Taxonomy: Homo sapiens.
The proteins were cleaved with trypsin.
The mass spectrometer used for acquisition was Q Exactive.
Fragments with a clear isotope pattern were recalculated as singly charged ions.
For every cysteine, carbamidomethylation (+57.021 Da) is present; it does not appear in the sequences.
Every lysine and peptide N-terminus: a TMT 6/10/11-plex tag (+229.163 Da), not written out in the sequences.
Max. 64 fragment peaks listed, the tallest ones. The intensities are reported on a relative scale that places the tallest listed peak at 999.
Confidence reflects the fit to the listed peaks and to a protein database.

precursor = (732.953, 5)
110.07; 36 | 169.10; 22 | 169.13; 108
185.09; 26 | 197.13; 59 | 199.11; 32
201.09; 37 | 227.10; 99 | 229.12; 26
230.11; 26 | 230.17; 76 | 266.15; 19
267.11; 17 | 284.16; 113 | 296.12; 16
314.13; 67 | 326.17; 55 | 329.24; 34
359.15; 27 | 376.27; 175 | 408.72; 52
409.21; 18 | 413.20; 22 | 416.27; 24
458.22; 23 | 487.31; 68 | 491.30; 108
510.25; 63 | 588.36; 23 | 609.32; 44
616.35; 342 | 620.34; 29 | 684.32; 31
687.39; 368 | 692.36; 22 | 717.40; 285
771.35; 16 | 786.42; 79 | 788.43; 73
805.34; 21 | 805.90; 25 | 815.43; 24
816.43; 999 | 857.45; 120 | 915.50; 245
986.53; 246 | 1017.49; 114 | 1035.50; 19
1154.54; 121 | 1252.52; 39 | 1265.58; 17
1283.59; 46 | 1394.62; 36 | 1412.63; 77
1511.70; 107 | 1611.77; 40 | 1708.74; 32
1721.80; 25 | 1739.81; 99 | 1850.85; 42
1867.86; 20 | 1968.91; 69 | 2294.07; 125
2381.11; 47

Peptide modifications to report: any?
Yes, it bears phosphorylation on S25.

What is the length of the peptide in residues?
Residues: 29.

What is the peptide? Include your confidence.
VSAEAEVAPVSPEVTQEVVEEHCAS(ph)PEDK
How sure: 99%

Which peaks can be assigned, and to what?
b6 at 816.43 | b5 at 687.39 | b4 at 616.35 | y4 at 717.40 | b8 at 986.53 | b7 at 915.50 | y1 at 376.27 | y18-H3PO4 at 2294.07 | y8-H3PO4 at 1154.54 | y6-H3PO4 at 857.45 | y7-H3PO4 at 1017.49 | int PVS at 284.16 | int PV-CO at 169.13 | y2 at 491.30 | y11-H3PO4 at 1511.70 | y13-H3PO4 at 1739.81 | int PE at 227.10 | y5-H3PO4 at 786.42 | y10-H3PO4 at 1412.63 | intact tag at 230.17 | a6 at 788.43 | y15-H3PO4 at 1968.91 | b3 at 487.31 | int SPE at 314.13 | int PVSPE at 510.25 | int PV at 197.13 | int PEV at 326.17 | y19-H3PO4 at 2381.11 | y9-H3PO4 at 1283.59 | int PVSPEV at 609.32 | y8 at 1252.52 | int AE at 201.09 | immonium H at 110.07 | b1 at 329.24 | int PE-CO at 199.11 | y12 at 1708.74 | int PEVTQE at 684.32 | y3 at 620.34 | int TQE at 359.15 | int EV at 229.12 | int TQ at 230.11 | int SP at 185.09 | b2 at 416.27 | int EVTQ at 458.22 | a4 at 588.36 | int VSPE at 413.20 | int AP at 169.10 | y11++ at 805.34 | y14-H3PO4 at 1867.86 | int PVS-H2O at 266.15 | int EH at 267.11 | int SPE-H2O at 296.12